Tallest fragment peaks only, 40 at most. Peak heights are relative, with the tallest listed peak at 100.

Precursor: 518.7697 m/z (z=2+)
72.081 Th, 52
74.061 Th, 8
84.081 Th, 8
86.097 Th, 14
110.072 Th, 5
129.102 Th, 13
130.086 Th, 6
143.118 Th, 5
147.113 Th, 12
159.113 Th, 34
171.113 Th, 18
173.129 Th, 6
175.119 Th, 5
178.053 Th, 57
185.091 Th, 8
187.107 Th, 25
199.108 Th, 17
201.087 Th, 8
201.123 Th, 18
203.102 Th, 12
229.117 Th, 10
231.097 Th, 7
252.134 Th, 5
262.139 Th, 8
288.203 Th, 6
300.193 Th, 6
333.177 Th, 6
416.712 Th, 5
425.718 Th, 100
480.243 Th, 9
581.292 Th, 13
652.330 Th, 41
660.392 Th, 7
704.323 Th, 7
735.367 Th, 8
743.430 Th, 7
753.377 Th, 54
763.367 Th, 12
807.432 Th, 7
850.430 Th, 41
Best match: VSPTATFADK (99%)
Molecular formula: C46H73N11O16; Calculated monoisotopic mass: 1035.5237 Da; Explained intensity: 71%; Cleavages seen: 8 of 9; Observed mass: 1035.525 Da
Peak identities: y_8(2+) (425.718) | y_7 (753.377) | imm(V) (72.081) | y_6 (652.330) | y_8 (850.430) | a_2 (159.113) | b_2 (187.107) | int. PT-28 (171.113) | int. PT (199.108) | y_5 (581.292) | y_1-18 (129.102) | y_1 (147.113) | y_4 (480.243) | imm(K-17) (84.081) | imm(T) (74.061) | y_7-18 (735.367) | int. SP (185.091) | y_2 (262.139) | y_3 (333.177) | y_1-17 (130.086) | y_8-18(2+) (416.712)

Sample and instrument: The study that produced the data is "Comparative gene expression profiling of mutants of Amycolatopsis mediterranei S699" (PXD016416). Organism(s): Amycolatopsis mediterranei S699. Sample details: material: cells. The proteins underwent trypsin digestion. Which instrument? Q Exactive.